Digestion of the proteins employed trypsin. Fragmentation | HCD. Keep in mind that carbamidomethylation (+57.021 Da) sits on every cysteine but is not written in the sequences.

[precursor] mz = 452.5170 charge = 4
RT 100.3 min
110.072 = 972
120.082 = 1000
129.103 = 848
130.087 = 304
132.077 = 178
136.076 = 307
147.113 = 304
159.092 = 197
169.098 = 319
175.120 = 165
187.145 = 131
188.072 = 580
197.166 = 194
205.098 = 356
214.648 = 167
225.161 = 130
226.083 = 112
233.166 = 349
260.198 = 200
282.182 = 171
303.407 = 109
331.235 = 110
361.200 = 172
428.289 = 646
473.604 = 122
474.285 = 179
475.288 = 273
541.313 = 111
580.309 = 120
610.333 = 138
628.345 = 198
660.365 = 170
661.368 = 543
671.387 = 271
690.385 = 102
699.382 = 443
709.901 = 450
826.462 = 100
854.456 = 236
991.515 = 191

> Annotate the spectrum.
147.113 y(1)+ +K | 260.198 y(2)+ +L | 331.235 y(3)+ +A | 428.289 y(4)+ +P | 214.648 y(4)++ | 826.462 y(7)+ +NFH | 709.901 y(12)++ | 473.604 y(12)+++ | 690.385 b(11)++ | 129.103 y(1)-H2O+ | 130.087 y(1)-NH3+ | 225.161 b(2)-NH3+ | 169.098 internal PA | 282.182 internal PAL | 110.072 H immonium | 120.082 F immonium

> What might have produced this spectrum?
KLFPERLPNFHPALK 99%

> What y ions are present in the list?
y1, y2, y3, y4, y7 and y12.

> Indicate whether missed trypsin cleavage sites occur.
Yes; the enzyme missed 2, after K1 and R6.

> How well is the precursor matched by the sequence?
Taking 452.5149 as the calculated m/z, the error equals +4.7 ppm.